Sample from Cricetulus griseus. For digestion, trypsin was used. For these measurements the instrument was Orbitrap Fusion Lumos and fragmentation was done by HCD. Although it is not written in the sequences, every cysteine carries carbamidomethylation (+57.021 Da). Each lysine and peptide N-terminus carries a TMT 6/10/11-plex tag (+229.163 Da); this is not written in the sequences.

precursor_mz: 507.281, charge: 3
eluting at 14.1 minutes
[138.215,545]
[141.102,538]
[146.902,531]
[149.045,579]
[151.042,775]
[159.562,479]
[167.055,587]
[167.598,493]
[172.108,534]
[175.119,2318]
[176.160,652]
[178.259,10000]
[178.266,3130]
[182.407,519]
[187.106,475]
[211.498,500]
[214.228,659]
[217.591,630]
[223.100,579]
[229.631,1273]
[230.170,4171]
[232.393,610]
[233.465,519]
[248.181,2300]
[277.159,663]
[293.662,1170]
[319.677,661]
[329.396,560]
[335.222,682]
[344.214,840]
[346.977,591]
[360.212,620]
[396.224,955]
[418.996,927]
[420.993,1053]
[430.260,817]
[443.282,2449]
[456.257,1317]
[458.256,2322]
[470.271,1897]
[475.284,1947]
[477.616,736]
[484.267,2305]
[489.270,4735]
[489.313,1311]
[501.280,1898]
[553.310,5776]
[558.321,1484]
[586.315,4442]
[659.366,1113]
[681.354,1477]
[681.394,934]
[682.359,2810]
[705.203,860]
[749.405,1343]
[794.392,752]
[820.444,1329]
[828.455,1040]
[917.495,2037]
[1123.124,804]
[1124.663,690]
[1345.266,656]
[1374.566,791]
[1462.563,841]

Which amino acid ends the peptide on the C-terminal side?
Arginine, written R.

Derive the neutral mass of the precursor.
1518.821 Da, obtained as 3 × (m/z − 1.00728).

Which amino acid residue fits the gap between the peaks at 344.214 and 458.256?
It works out to 114.042, which fits asparagine (N) (residue mass 114.043).

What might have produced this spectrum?
NNQPAGRPPPSR [secure]

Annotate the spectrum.
y1 +R 175.119, y4 +PPS 456.257, y5 +P 553.310, y5 2+ 277.159, b1 +N 344.214, b2 +N 458.256, b3 +Q 586.315, b7 2+ 484.267, y7-NH3 749.405, y8-NH3 820.444, y9-NH3 917.495, a2 430.260, a3 558.321, precursor-H2O 3+ 501.280, intact tag 230.170

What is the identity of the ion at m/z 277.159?
Identity of m/z 277.159: y5 2+ - the last 5 residues (PPPSR), charge 2+.